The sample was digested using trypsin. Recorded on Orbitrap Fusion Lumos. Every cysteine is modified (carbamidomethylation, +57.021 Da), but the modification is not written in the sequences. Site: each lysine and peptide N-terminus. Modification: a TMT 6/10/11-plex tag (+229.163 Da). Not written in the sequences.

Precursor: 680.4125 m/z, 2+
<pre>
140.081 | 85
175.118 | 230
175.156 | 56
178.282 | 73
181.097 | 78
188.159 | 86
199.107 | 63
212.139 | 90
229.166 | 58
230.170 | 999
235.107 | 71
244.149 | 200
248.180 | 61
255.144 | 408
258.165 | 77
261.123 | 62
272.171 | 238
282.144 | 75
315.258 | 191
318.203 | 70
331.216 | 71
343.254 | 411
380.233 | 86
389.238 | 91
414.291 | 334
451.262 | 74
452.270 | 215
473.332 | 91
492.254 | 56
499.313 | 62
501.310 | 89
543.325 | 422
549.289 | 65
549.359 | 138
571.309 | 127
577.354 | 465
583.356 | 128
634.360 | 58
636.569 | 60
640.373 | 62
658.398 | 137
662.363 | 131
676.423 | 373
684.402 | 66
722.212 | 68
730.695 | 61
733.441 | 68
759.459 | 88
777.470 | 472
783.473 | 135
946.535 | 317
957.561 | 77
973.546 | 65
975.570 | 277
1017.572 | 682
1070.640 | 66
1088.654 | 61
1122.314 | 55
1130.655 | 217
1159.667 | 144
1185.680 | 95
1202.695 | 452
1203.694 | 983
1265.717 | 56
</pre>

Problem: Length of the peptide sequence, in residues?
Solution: Number of residues: 10.

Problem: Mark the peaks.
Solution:
y1 175.118
y2 272.171
y5 583.356
y6 684.402
y7 783.473
y8 946.535
y9 1017.572
b1 343.254
b2 414.291
b3 577.354
b4 676.423
b5 777.470
b7 975.570
b8 1088.654
y2-NH3 255.144
b5-H2O 759.459
b7-H2O 957.561
b8-H2O 1070.640
a1 315.258
a3 549.359
int TP-H2O 181.097
int TP 199.107
int AY 235.107
tag ion 230.170

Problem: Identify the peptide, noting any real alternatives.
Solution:
* LAYVTPTIPR - very high, 99%